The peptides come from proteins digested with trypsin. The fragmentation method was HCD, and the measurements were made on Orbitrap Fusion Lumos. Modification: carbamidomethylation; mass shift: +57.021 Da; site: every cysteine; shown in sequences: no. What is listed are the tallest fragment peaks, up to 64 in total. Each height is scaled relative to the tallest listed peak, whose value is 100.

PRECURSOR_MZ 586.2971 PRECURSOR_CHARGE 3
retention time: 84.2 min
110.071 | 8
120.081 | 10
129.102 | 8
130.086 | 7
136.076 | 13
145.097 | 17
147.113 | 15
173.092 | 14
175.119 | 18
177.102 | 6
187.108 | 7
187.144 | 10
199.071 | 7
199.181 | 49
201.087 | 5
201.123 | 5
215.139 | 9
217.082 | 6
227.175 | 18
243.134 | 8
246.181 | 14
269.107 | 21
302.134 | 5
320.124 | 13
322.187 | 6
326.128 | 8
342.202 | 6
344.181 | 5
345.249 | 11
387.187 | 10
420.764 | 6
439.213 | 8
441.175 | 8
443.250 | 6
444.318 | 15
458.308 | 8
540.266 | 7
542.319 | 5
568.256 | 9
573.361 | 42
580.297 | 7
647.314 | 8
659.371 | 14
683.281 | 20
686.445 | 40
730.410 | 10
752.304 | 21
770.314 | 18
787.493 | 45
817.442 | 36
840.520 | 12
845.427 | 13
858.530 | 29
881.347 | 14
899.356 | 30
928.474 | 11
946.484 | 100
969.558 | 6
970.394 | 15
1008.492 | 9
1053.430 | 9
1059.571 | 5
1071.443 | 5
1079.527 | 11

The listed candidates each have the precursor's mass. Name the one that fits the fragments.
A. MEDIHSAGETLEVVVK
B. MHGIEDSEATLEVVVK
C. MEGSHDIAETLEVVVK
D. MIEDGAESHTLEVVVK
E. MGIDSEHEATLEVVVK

B
Matched b and y fragment ions: 9 for A, 17 for B, 10 for C, 9 for D and 12 for E.

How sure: 0.99
Labelled peaks: 787.493 (y7), 573.361 (y5), 686.445 (y6), 899.356 (b8), 858.530 (y8), 269.107 (b2), 752.304 (b7-H2O), 683.281 (b6), 770.314 (b7), 145.097 (internal AT-CO), 147.113 (y1), 970.394 (b9), 444.318 (y4), 173.092 (internal AT), 246.181 (y2), 881.347 (b8-H2O), 840.520 (y8-H2O), 345.249 (y3), 187.144 (internal TL-CO), 568.256 (b5), 215.139 (internal TL), 1053.430 (b10-H2O), 129.102 (y1-H2O), 439.213 (b4), 326.128 (b3), 243.134 (internal IE), 441.175 (b8-H2O 2+), 110.071 (H immonium), 199.071 (internal SE-H2O), 130.086 (y1-NH3), 580.297 (p-H2O 3+), 969.558 (y9-H2O), 342.202 (internal LEV), 217.082 (internal SE), 443.250 (internal TLEV), 420.764 (y8-H2O 2+), 344.181 (internal TLE), 1071.443 (b10), 302.134 (internal EAT), 201.087 (internal EA)